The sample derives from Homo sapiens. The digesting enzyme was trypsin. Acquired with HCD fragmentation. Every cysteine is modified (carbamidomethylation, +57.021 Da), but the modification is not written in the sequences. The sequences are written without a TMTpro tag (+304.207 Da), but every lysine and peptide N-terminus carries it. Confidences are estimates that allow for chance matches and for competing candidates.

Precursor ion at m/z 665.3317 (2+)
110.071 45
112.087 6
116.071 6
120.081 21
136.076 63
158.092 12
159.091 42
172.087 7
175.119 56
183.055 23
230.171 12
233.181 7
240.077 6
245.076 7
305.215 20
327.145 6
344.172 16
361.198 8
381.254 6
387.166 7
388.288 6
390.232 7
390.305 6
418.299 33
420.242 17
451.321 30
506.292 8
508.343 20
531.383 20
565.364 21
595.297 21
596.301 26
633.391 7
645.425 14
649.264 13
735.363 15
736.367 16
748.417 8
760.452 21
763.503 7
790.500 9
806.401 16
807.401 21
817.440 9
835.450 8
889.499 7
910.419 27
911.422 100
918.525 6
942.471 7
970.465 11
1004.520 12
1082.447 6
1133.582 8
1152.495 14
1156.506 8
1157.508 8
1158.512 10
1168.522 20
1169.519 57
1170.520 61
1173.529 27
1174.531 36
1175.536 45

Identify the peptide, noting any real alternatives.
DWEAYWR
Estimated probability: 0.99

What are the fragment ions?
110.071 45 ?
112.087 6 imm. R-NH3
116.071 6 ?
120.081 21 ?
136.076 63 imm. Y
158.092 12 y1-NH3
159.091 42 imm. W
172.087 7 ?
175.119 56 y1
183.055 23 ?
230.171 12 ?
233.181 7 ?
240.077 6 ?
245.076 7 ?
305.215 20 tag ion
327.145 6 ?
344.172 16 y2-NH3
361.198 8 y2
381.254 6 ?
387.166 7 internal-WEA
388.288 6 ?
390.232 7 ?
390.305 6 ?
418.299 33 ?
420.242 17 b1
451.321 30 ?
506.292 8 ?
508.343 20 ?
531.383 20 ?
565.364 21 ?
595.297 21 y4
596.301 26 ?
633.391 7 ?
645.425 14 ?
649.264 13 ?
735.363 15 b3
736.367 16 ?
748.417 8 ?
760.452 21 ?
763.503 7 ?
790.500 9 ?
806.401 16 b4
807.401 21 ?
817.440 9 ?
835.450 8 ?
889.499 7 ?
910.419 27 y6
911.422 100 ?
918.525 6 ?
942.471 7 ?
970.465 11 ?
1004.520 12 ?
1082.447 6 ?
1133.582 8 ?
1152.495 14 ?
1156.506 8 ?
1157.508 8 ?
1158.512 10 ?
1168.522 20 ?
1169.519 57 ?
1170.520 61 ?
1173.529 27 ?
1174.531 36 ?
1175.536 45 ?

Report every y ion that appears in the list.
y1, y2, y4 and y6.

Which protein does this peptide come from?
DnaJ homolog subfamily C member 9 (DNAJC9, Q8WXX5), residues 96 to 102.

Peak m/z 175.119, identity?
For m/z 175.119, the assignment is y1: the last residue (R), charge 1+.

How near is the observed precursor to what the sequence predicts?
Theoretical m/z = 665.3310, thus error = +1.1 ppm.